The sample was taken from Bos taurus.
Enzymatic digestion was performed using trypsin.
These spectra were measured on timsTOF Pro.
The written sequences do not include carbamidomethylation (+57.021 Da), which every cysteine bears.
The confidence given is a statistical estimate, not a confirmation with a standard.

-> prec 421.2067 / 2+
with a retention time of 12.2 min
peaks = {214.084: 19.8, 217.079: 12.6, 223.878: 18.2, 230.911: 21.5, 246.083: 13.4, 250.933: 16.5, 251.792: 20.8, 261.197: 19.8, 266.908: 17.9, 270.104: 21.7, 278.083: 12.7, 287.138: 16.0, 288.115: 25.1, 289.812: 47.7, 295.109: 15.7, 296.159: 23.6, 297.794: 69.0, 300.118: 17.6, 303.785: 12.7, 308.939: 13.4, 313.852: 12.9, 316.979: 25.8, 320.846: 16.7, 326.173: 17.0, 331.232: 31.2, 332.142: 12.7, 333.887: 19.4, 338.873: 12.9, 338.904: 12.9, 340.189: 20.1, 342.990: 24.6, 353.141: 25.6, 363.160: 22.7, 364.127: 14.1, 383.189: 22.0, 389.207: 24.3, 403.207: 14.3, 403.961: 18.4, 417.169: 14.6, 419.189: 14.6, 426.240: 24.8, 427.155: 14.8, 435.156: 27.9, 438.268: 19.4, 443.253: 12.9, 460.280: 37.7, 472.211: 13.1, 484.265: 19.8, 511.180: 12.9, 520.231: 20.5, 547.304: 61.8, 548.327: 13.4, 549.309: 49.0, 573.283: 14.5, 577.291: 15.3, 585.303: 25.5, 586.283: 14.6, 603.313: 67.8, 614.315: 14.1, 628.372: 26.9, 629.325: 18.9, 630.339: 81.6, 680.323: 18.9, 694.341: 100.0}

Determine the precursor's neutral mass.
840.399 Da, which is the difference m/z − 1.00728 multiplied by 2.

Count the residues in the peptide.
7 residues long.

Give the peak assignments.
331.232: y3 +ALK, 547.304: y5 +SE, 694.341: y6 +M[Oxidation], 295.109: b2 +FM[Oxidation], 511.180: b4 +SE, 443.253: y4-NH3, 630.339: y6-CH4SO, 364.127: b3-H2O, 389.207: parent-CH4SO 2+

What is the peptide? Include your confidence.
  FM[Oxidation]SEALK [high]

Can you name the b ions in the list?
b2 and b4.

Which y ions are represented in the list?
y3, y5 and y6.